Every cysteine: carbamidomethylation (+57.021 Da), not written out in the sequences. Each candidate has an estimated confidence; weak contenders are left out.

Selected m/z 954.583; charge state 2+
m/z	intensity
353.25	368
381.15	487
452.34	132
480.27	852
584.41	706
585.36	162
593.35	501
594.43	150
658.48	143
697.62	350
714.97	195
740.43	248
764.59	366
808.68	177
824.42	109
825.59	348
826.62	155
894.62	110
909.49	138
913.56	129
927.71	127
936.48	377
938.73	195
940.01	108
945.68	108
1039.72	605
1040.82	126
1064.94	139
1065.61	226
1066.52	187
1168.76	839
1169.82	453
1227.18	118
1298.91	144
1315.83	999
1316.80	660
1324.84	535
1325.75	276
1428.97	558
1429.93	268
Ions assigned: 353.25 [a4] | 381.15 [b4] | 452.34 [a5] | 480.27 [b5] | 584.41 [y5] | 585.36 [y5 M+1] | 593.35 [b6] | 594.43 [b6 M+1] | 658.48 [y11 2+] | 697.62 [y6] | 714.97 [y12 2+] | 740.43 [b7] | 764.59 [y13 2+] | 825.59 [y7] | 826.62 [y7 M+1] | 938.73 [y8] | 945.68 [prec-H2O 2+] | 1039.72 [y9] | 1040.82 [y9 M+1] | 1065.61 [b10-H2O] | 1066.52 [b10-H2O M+1] | 1168.76 [y10] | 1169.82 [y10 M+1] | 1315.83 [y11] | 1316.80 [y11 M+1] | 1324.84 [b12] | 1325.75 [b12 M+1] | 1428.97 [y12] | 1429.93 [y12 M+1]
Sequence: (-17.03)-QLGVVLFETLQLPVIKK - 99%
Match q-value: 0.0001 | Order taken from the database: Q1-V4, P13-K17

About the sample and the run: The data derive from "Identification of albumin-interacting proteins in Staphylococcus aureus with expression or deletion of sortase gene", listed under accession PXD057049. organism=Staphylococcus aureus. Conditions of this sample: genotype: wild type; treatment: albumin bait; extract: albumin pull-down. The enzyme used for digestion was trypsin. MS instrument: LTQ Orbitrap Elite | fragmentation: CID. Fragment masses are of low resolution, good to about 0.5 m/z.